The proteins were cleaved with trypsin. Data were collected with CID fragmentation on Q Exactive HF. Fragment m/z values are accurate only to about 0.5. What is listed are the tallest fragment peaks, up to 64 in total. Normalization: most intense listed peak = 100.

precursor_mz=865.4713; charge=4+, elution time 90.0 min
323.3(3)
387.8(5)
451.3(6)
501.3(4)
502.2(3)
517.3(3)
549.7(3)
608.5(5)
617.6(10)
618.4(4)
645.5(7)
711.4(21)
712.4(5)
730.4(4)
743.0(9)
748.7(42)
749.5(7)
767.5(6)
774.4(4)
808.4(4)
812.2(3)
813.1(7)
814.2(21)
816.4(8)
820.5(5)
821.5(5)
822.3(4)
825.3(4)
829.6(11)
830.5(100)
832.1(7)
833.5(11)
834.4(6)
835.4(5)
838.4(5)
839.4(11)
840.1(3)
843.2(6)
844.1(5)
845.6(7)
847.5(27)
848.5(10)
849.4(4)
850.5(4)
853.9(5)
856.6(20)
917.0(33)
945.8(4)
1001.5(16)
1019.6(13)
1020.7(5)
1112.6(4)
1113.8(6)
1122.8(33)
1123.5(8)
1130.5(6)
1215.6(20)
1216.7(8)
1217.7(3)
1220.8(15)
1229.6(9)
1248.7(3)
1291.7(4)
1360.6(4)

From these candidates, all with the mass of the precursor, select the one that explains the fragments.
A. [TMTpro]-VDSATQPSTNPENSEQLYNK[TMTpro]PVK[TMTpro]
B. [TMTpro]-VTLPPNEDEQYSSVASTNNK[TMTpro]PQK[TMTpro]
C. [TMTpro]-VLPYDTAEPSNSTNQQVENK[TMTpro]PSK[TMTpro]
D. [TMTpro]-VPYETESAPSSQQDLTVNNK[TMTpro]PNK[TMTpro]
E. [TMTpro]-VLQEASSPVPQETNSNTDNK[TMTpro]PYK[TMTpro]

Choice E, [TMTpro]-VLQEASSPVPQETNSNTDNK[TMTpro]PYK[TMTpro].

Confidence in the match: 99%
Marked peaks: 748.7 [y14^3], 1122.8 [y14^2], 814.2 [y16^3], 711.4 [y3], 1215.6 [b9], 1220.8 [y16^2], 1019.6 [b7], 617.6 [a3], 743.0 [y14-18^3], 1216.7 [b9 13C], 845.6 [b5], 645.5 [b3], 451.3 [y1], 712.4 [y3 13C], 1020.7 [b7 13C], 774.4 [b4], 945.8 [y11^2], 517.3 [b2]